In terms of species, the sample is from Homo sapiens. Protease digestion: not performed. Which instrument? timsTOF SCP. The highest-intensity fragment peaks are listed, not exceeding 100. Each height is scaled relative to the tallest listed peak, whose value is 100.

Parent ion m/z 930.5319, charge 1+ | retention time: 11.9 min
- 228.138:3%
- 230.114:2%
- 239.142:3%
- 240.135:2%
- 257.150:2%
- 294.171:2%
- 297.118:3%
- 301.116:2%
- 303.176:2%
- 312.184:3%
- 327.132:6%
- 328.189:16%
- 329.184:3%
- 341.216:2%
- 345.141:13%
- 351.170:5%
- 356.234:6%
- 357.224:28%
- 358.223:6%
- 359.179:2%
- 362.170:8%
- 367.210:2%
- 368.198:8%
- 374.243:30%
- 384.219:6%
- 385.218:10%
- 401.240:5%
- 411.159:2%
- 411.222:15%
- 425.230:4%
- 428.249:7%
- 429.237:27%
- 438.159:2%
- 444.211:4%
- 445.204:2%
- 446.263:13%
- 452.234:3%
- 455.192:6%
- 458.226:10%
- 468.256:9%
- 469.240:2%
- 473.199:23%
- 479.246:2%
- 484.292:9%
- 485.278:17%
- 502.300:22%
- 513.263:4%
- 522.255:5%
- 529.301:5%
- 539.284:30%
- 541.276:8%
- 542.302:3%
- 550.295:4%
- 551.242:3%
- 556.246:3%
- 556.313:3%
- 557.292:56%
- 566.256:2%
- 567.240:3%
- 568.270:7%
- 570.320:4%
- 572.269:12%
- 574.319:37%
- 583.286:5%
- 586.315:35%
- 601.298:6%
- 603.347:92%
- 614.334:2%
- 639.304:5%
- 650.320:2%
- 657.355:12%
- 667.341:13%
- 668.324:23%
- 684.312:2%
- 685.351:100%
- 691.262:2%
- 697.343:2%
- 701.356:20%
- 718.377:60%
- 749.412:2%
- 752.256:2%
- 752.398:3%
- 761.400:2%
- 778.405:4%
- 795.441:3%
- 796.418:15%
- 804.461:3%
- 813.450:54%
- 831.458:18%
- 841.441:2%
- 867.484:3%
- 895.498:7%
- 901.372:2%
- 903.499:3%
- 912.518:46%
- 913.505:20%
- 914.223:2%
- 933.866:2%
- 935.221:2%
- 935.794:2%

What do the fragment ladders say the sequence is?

Neutral precursor mass: 929.525 Da, from m/z 930.5319 at charge 1+.

Reading the y ions from the C-terminus, with water plus a proton (19.018) as the start:
y? 374.243: +355.225 = an unread stretch
y? 502.300: +128.057 = Q
y? 603.347: +101.047 = T
y? 718.377: +115.030 = D
y? 831.458: +113.081 = L/I
Last y ion to MH+: 99.07 = V

Reading the b ions from the N-terminus, with a proton (1.007) as the start:
b? 328.189: +327.182 = an unread stretch
b? 429.237: +101.048 = T
b? 557.292: +128.055 = Q
b? 685.351: +128.059 = Q
b? 813.450: +128.099 = K
Between the last b ion and the whole peptide (MH+ - H2O): 99.07 = V

Match: VIDTQQKV, calculated mass 929.518 Da. These steps cannot tell L from I.

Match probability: 0.99
Annotation: [(685.351, "b6"), (603.347, "y5"), (718.377, "y6"), (557.292, "b5"), (813.450, "b7"), (912.518, "precursor-H2O"), (586.315, "y5-NH3"), (374.243, "y3"), (539.284, "b5-H2O"), (429.237, "b4"), (473.199, "DTQQ internal"), (668.324, "b6-NH3"), (502.300, "y4"), (701.356, "y6-NH3"), (913.505, "precursor-NH3"), (831.458, "y7"), (485.278, "y4-NH3"), (328.189, "b3"), (411.222, "b4-H2O"), (796.418, "b7-NH3"), (345.141, "DTQ internal"), (667.341, "b6-H2O"), (657.355, "a6"), (385.218, "QQK internal"), (458.226, "IDTQ internal"), (484.292, "y4-H2O"), (356.234, "y3-H2O"), (327.132, "DTQ-H2O internal"), (529.301, "a5"), (401.240, "a4"), (795.441, "b7-H2O"), (230.114, "TQ internal")]